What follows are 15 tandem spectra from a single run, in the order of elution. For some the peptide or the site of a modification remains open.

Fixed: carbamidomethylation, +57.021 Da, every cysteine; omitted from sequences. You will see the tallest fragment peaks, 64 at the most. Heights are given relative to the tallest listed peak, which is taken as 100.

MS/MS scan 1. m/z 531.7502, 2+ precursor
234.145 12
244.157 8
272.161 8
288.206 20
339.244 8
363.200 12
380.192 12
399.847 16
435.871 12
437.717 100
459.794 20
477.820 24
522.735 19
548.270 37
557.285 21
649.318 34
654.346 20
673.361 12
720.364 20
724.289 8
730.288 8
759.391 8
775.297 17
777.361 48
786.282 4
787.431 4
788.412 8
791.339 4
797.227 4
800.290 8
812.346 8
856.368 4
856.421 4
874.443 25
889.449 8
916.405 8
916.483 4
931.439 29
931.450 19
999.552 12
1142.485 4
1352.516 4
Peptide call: MGPGATAGGSEK
Conf.: 0.95
Competing matches: -
Mass error: +4.4 ppm
Matched intensity: 47%
Peak assignments: y6 (548.270), y7 (649.318), y8 (720.364), y9 (777.361), y10 (874.443), y10++ (437.717), y11 (931.450), y9-H2O++ (380.192), y10-H2O (856.421), precursor-H2O++ (522.735)

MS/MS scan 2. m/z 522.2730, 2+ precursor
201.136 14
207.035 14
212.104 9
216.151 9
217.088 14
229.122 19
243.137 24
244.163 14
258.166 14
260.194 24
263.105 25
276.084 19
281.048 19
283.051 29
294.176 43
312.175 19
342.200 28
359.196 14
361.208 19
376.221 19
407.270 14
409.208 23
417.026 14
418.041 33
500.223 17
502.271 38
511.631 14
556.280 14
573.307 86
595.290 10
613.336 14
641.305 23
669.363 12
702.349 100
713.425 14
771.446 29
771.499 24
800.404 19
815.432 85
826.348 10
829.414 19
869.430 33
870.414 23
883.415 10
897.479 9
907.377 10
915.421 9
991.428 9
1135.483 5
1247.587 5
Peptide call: VELEAGAQAR
Conf.: 0.85
Competing matches: -
Mass error: -8.9 ppm
Matched intensity: 34%
Peak assignments: y5 (502.271), y6 (573.307), y7 (702.349), y8 (815.432), b3 (342.200), b9 (869.430), y6-NH3 (556.280)

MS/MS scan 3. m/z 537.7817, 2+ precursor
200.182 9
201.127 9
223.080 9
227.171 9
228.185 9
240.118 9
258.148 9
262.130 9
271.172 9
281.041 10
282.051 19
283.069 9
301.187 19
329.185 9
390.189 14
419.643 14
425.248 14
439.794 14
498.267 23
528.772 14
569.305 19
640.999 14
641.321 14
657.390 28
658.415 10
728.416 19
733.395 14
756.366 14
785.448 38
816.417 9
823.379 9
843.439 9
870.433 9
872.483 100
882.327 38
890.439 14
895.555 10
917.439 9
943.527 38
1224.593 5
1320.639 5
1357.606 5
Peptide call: MASGAASVVGPK
Conf.: 0.80
Competing matches: -
Peak assignments: y3 (301.187), y7 (657.390), y9 (785.448), y10 (872.483), y11 (943.527), b9-H2O (756.366), precursor-H2O++ (528.772)

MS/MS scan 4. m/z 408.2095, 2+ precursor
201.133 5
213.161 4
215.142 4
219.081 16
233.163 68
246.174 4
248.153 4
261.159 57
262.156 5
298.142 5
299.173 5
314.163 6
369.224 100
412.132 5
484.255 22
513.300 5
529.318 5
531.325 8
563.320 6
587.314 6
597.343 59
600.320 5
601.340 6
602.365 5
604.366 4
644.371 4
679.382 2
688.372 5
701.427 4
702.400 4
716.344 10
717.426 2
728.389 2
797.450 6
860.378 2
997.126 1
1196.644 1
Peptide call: SMIDPPR
Conf.: 0.80
Competing matches: -
Peak assignments: y3 (369.224), y4 (484.255), y5 (597.343), y5++ (299.173), y6 (728.389), b2 (219.081)

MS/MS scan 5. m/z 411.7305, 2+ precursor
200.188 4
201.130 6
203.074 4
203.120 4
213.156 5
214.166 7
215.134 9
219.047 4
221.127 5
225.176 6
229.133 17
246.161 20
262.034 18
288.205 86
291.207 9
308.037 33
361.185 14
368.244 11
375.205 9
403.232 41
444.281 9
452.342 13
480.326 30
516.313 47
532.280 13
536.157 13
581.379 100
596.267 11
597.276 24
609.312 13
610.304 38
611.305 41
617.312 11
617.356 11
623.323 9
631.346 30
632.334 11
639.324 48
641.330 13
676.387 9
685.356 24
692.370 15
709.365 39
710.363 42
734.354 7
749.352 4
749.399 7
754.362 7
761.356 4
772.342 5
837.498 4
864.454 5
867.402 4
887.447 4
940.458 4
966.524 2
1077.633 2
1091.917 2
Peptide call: no peptide assigned

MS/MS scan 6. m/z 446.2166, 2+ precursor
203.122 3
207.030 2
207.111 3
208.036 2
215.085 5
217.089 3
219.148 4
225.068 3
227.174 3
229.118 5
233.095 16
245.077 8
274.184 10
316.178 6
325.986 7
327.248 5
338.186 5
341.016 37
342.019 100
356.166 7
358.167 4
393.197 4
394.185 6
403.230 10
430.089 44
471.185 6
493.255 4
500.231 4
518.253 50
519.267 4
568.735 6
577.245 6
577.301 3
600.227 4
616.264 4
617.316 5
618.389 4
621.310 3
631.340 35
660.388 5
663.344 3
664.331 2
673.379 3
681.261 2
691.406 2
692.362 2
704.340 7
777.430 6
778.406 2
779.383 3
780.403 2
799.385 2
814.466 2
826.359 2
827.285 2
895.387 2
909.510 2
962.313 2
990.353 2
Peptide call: EMLDEVR
Conf.: 0.55
Competing matches: -
Peak assignments: y2 (274.184), y3 (403.230), y4 (518.253), y5 (631.340), y5++ (316.178), b3-H2O (356.166), b4-H2O (471.185), b5-H2O (600.227), a2 (233.095)

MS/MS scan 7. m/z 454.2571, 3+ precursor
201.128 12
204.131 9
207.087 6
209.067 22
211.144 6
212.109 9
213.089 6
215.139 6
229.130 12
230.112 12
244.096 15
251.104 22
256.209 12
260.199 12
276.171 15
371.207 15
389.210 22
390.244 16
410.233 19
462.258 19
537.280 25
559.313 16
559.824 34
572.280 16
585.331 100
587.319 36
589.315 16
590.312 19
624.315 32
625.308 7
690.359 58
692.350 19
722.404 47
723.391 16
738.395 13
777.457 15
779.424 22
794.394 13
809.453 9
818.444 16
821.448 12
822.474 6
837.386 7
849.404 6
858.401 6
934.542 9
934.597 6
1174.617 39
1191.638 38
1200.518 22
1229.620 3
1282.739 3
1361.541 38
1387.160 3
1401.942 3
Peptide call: unknown

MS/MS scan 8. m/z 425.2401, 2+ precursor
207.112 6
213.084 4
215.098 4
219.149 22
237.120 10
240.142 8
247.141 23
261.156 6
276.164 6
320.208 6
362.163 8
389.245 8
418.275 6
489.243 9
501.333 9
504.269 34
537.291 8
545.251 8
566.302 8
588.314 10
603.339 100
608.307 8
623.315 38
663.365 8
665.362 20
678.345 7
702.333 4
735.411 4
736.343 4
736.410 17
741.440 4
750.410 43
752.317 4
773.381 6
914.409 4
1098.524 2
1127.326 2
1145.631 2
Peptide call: VFVDIEK
Conf.: 0.80
Competing matches: -
Peak assignments: y3 (389.245), y4 (504.269), y5 (603.339), y6 (750.410), b2 (247.141), a2 (219.149)

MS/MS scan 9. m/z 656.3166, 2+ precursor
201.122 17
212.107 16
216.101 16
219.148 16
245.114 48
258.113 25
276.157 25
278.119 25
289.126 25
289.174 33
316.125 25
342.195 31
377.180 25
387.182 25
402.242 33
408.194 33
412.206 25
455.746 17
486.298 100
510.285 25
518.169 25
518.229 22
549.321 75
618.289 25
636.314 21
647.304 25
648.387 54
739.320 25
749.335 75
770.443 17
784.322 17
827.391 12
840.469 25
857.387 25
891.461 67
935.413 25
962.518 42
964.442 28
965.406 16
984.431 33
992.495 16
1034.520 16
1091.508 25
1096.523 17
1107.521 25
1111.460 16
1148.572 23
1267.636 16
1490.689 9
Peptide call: YGEANEVFINR
Conf.: 0.90
Competing matches: -
Mass error: -5.2 ppm
Matched intensity: 23%
Peak assignments: y3 (402.242), y4 (549.321), y5 (648.387), y7 (891.461), y8 (962.518), y10 (1148.572), precursor-H2O++ (647.304)

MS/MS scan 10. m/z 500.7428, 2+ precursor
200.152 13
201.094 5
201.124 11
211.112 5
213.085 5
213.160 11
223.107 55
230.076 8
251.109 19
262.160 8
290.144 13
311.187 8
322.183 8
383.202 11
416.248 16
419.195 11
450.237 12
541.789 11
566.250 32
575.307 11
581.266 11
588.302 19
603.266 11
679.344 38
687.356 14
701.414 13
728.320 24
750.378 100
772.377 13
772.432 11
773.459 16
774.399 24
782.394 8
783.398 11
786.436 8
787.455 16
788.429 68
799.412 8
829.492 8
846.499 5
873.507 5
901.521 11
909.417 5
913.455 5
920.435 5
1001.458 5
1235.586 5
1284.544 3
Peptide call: SYALFEDR
Conf.: 0.98
Competing matches: -
Mass error: +4.9 ppm
Matched intensity: 34%
Peak assignments: y2 (290.144), y3 (419.195), y4 (566.250), y5 (679.344), y6 (750.378), y7 (913.455), a2 (223.107)

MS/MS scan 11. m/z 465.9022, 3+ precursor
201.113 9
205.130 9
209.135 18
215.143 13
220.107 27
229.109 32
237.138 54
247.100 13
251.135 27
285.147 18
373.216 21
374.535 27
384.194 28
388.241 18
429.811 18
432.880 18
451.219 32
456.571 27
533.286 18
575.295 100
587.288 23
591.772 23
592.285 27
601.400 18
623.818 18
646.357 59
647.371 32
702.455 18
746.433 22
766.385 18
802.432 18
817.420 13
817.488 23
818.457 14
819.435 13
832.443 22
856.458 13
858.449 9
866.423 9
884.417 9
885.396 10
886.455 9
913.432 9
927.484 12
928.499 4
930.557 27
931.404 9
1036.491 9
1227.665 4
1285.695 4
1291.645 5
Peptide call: no reliable match

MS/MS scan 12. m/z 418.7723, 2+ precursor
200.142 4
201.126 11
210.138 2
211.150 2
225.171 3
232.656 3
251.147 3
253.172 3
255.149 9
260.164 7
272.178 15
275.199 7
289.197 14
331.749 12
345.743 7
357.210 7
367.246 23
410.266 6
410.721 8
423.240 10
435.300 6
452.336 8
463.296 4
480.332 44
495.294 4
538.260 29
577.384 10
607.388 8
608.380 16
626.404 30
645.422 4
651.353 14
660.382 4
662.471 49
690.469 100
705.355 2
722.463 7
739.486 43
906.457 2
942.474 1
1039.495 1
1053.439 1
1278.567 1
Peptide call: unknown

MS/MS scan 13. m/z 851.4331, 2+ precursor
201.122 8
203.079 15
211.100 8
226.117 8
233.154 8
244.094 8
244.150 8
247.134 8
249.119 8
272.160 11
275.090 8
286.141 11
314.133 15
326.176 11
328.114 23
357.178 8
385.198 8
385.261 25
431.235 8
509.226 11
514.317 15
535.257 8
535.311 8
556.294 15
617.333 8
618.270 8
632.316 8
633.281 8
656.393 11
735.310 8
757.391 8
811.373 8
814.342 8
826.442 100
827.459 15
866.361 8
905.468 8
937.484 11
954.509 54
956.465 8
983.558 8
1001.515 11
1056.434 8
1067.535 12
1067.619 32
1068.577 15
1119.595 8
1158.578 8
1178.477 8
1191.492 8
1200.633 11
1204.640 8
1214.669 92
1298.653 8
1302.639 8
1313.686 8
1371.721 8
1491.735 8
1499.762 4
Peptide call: AMEGVFIQPSQEPLR
Conf.: 0.85
Competing matches: -
Mass error: -2.3 ppm
Matched intensity: 38%
Protein: Stromal cell derived factor 2 like homologue (sdf2L, C8Z289)
Peak assignments: y3 (385.261), y7 (826.442), y8 (954.509), y10 (1214.669), y13 (1499.762), y8-NH3 (937.484), b9-NH3 (956.465), internal EGV (286.141)

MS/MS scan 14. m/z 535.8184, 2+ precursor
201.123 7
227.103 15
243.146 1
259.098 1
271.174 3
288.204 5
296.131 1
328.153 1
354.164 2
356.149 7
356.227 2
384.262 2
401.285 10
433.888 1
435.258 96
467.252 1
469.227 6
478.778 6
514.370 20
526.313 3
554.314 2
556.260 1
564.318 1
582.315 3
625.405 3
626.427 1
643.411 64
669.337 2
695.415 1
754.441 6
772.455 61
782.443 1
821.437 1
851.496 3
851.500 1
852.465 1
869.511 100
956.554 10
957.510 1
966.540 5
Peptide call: LSPEELLLR picked at isotope +1
Conf.: 0.90
Competing matches: -
Matched intensity: 92%
Peak assignments: y2 (288.204), y3 (401.285), y4 (514.370), y5 (643.411), y6 (772.455), y7 (869.511), y7++ (435.258), y8 (956.554), y8++ (478.778), b2 (201.123), b5 (556.260), b6 (669.337), b7 (782.443), y2-NH3 (271.174), y3-NH3 (384.262), y5-H2O (625.405), y6-H2O (754.441), y7-H2O (851.500), precursor-H2O++ (526.313), internal PE (227.103), internal PEEL (469.227), internal PEELL (582.315)

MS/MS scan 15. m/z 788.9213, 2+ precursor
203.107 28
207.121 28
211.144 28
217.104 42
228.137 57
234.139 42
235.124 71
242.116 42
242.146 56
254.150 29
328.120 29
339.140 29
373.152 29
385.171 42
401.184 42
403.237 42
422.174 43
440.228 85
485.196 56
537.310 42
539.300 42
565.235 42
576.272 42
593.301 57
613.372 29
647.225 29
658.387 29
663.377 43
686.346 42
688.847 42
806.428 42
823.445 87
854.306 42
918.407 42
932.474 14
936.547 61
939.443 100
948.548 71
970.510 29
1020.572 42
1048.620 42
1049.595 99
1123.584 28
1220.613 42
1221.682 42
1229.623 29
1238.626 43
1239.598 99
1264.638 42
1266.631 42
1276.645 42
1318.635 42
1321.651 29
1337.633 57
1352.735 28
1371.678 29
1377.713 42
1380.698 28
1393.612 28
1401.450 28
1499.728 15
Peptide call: no confident match

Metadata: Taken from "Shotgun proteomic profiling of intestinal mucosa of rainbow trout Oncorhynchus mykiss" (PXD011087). Taxonomy: Oncorhynchus mykiss. Sample conditions: material: posterior intestinal mucosa; treatment: Yersinia ruckeri biotype 2 (A7959-11) bath exposure; time: 3 days post exposure; extract: FASP tryptic digest. Digestion of the proteins employed trypsin. Spectra from TripleTOF 5600.